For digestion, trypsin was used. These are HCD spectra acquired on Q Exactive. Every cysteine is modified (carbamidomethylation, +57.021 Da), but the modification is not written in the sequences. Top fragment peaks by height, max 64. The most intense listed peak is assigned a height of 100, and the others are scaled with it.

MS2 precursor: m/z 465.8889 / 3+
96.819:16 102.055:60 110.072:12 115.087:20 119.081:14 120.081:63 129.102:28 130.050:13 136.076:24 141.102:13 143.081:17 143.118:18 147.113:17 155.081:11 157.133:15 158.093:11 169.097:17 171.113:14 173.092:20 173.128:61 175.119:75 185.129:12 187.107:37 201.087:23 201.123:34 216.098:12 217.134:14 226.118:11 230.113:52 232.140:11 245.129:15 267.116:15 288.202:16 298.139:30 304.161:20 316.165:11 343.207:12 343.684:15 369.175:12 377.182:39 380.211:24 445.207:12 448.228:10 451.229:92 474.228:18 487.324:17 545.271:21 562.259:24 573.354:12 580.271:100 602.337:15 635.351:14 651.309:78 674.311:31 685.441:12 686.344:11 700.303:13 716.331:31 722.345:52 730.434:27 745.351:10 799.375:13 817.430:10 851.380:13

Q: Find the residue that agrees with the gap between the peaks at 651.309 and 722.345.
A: The observed gap, 71.036, agrees with the residue mass of alanine (A), 71.037.

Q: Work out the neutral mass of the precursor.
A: 1394.645 Da, from (m/z − 1.00728) × 3.

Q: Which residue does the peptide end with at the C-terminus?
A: R (arginine).

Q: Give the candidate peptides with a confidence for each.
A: TQFPAEAAEFER, 99%

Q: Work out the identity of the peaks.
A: 175.119 is y1; 304.161 is y2; 451.229 is y3; 226.118 is y3²⁺; 580.271 is y4; 651.309 is y5; 722.345 is y6; 851.380 is y7; 230.113 is b2; 377.182 is b3; 545.271 is b5; 674.311 is b6; 745.351 is b7; 158.093 is y1-NH3; 562.259 is y4-H2O; 115.087 is internal AA-CO; 141.102 is internal PA-CO; 143.081 is internal AA; 169.097 is internal PA; 173.092 is internal AE-CO; 201.087 is internal AE; 217.134 is internal FP-CO; 245.129 is internal FP; 298.139 is internal PAE; 316.165 is internal FPA; 369.175 is internal PAEA; 445.207 is internal FPAE; 102.055 is E immonium; 120.081 is F immonium